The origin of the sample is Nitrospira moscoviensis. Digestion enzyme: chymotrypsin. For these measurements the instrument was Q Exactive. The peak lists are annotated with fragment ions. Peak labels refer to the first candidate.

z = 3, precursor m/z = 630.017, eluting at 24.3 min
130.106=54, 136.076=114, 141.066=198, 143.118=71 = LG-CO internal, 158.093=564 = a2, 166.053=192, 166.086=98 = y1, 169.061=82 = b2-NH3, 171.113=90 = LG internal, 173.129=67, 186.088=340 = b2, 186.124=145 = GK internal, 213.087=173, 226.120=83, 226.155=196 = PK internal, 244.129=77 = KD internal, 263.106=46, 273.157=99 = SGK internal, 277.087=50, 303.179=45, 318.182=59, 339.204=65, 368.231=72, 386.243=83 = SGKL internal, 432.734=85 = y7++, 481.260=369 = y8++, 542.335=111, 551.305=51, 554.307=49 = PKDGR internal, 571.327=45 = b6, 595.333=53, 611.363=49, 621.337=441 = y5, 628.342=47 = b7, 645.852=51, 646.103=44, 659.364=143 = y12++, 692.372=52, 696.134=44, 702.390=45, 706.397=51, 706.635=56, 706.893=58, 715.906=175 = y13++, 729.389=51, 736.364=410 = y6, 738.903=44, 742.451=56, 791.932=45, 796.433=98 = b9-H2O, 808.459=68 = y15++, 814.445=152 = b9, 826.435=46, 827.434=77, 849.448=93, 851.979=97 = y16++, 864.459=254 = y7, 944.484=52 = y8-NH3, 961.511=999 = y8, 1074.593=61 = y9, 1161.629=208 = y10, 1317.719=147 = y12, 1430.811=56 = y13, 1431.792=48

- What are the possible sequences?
  1) NASGKLGVSLPKDGRLEF	0.99

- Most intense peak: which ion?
  m/z 961.511 is labelled y8, which refers to the last 8 residues (PKDGRLEF), charge 1+.

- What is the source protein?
  Putative Vitamin B12 transporter BtuB (NITMOv2_1830, A0A0K2GBC1), residues 233 to 250.

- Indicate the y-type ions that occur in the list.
  y1, y5, y6, y7, y8, y9, y10, y12, y13, y15 and y16.